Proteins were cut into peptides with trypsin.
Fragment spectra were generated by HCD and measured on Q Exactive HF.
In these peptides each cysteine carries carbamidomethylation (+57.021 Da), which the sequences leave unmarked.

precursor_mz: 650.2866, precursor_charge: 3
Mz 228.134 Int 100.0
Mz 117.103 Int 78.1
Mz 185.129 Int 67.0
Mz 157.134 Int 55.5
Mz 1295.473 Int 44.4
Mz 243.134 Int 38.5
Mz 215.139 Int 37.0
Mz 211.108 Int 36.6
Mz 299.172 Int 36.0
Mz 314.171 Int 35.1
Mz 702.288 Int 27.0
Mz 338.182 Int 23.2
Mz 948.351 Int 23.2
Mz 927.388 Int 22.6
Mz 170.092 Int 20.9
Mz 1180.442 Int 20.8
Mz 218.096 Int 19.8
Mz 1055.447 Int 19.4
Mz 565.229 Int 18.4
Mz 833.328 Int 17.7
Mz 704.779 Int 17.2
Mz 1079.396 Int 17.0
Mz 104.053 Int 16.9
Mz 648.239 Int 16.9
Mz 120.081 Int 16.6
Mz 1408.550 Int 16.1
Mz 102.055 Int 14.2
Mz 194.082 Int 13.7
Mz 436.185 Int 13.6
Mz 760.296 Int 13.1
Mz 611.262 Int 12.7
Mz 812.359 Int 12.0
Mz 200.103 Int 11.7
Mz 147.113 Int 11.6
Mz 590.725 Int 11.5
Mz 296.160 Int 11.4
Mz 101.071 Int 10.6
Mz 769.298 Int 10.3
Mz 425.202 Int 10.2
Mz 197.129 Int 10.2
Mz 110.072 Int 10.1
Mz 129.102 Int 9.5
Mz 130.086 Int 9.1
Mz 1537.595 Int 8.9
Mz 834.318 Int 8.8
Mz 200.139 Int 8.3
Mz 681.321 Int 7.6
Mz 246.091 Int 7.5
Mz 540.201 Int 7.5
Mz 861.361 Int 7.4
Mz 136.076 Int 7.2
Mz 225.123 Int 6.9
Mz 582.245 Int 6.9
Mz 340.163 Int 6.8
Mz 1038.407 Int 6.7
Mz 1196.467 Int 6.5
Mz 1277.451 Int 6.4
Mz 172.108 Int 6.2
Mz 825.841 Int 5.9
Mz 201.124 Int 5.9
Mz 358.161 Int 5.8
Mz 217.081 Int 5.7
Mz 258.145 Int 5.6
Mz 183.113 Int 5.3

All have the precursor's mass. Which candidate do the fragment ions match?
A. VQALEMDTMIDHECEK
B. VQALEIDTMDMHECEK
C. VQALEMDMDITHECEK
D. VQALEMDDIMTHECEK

Selected: B, VQALEIDTMDMHECEK.

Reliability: firm, 99%
Peak identities: 101.071 -> immonium Q | 102.055 -> immonium E | 104.053 -> immonium M | 110.072 -> immonium H | 129.102 -> y1-18 | 130.086 -> y1-17 | 147.113 -> y1 | 157.134 -> int(AL-28) | 172.108 -> int(QA-28) | 185.129 -> int(AL) | 200.103 -> int(QA) | 200.139 -> a2 | 211.108 -> b2-17 | 215.139 -> int(LE-28) | 217.081 -> int(DT) | 225.123 -> int(LE-18) | 228.134 -> b2 | 243.134 -> int(LE) | 258.145 -> y2-18 | 296.160 -> int(ALE-18) | 299.172 -> b3 | 314.171 -> int(ALE) | 358.161 -> int(EID) | 436.185 -> y3 | 540.201 -> y8^2+ | 565.229 -> y4 | 590.725 -> y9^2+ | 648.239 -> y10^2+ | 702.288 -> y5 | 704.779 -> y11^2+ | 760.296 -> y12-18^2+ | 769.298 -> y12^2+ | 825.841 -> y13^2+ | 833.328 -> y6 | 861.361 -> y14^2+ | 948.351 -> y7 | 1079.396 -> y8 | 1180.442 -> y9 | 1277.451 -> y10-18 | 1295.473 -> y10 | 1408.550 -> y11 | 1537.595 -> y12
Likely interfering peptide: NMQDMVEDYR (2+), giving 246.091 -> b2 | 338.182 -> y2 | 681.321 -> y5 | 812.359 -> y6 | 927.388 -> y7 | 1055.447 -> y8